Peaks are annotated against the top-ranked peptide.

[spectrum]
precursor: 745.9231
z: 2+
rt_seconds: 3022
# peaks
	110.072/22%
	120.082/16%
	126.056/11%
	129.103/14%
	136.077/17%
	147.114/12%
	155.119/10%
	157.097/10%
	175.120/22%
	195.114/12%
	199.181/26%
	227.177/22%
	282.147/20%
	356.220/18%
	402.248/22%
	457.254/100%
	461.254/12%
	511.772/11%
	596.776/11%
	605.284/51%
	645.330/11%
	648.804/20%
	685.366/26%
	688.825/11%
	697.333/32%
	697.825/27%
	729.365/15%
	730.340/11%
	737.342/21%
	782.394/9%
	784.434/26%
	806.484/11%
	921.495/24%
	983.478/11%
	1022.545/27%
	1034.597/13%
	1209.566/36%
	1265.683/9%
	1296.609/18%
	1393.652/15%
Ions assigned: 110.072 [immonium H], 175.120 [y1], 199.181 [a2], 227.177 [b2], 356.220 [b3], 457.254 [y4], 461.254 [y8^2+], 511.772 [y9^2+], 685.366 [y6], 784.434 [y7], 806.484 [b7], 921.495 [y8], 1022.545 [y9], 1034.597 [b9]
Interpretation: LLEITHVIDPNAR
Certainty: 99%
PTMs: none | Chemical formula: C66H111N19O20 | Precursor mass error: +4.3 ppm | Bond coverage: 8 of 12 | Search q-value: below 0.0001 | Protein match: Translation factor GUF1, mitochondrial (GUF1, P46943) | Position in protein: 66-78 | Species: Saccharomyces cerevisiae | Measured neutral mass: 1489.832 Da | Residues whose order the peaks leave open: I8-D9, P10-A12

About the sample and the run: Sample organism: Saccharomyces cerevisiae. Recorded for this sample: material: mitochondria; genotype: wild type; method: Orbitrap Exploris 480, DDA positive mode. Proteins were digested with trypsin. Fragmented by HCD.